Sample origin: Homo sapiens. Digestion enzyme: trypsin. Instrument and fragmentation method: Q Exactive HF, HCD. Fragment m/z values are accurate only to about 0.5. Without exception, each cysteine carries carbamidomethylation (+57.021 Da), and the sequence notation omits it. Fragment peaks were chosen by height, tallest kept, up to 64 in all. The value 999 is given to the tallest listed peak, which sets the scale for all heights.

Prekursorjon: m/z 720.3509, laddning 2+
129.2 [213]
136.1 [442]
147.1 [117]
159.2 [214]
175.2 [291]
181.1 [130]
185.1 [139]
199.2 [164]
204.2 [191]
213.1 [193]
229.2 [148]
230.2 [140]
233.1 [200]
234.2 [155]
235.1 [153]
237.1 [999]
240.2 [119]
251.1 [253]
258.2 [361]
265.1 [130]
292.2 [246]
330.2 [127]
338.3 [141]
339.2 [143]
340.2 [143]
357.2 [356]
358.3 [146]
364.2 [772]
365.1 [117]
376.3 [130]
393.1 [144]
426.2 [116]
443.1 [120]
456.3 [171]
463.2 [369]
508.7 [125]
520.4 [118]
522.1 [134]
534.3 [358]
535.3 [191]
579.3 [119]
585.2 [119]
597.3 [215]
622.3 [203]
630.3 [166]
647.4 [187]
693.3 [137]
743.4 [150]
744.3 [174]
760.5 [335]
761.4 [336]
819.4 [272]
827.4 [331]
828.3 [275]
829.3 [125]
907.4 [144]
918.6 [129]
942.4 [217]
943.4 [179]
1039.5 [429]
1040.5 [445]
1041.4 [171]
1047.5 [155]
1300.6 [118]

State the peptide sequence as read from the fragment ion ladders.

Precursor m/z 720.3509 at 2+ works out to 1438.687 Da neutral mass.

y ions, from the C-terminus, starting at water plus a proton (19.018):
y1 147.1: +128.1 = K/Q
y2 204.2: +57.1 = G
y3 364.2: +160.0 = C(+57.02)
y4 463.2: +99.0 = V
y5 534.3: +71.1 = A
y7 819.4: +285.1 = possibly E + R, or V + W (order not shown)
y8 918.6: +99.2 = V
y9 1047.5: +128.9 = E
From the final y ion to the full peptide (MH+): 392.2 = an unread stretch

b ladder (N-terminus first), start = proton (1.007):
b2 265.1: +264.1 = possibly T + Y (order not shown)
b3 393.1: +128.0 = K/Q
b4 522.1: +129.0 = E

Sequence with mass gaps: (264.1 Da)(K/Q)EV(285.1 Da)AVCG(K/Q).

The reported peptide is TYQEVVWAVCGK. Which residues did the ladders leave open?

- TY: calculated 264.111, observed 264.1
- VW: calculated 285.148, observed 285.1
Total: 1438.691 Da calculated, 1438.687 Da from the precursor.

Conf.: firm
Peak identities: 147.1: y1+, 204.2: y2+, 364.2: y3+, 463.2: y4+, 534.3: y5+, 819.4: y7+, 918.6: y8+, 1047.5: y9+, 265.1: b2+, 393.1: b3+, 522.1: b4+, 129.2: y1-H2O+, 376.3: b3-NH3+, 237.1: a2+, 136.1: imm Y, 159.2: imm W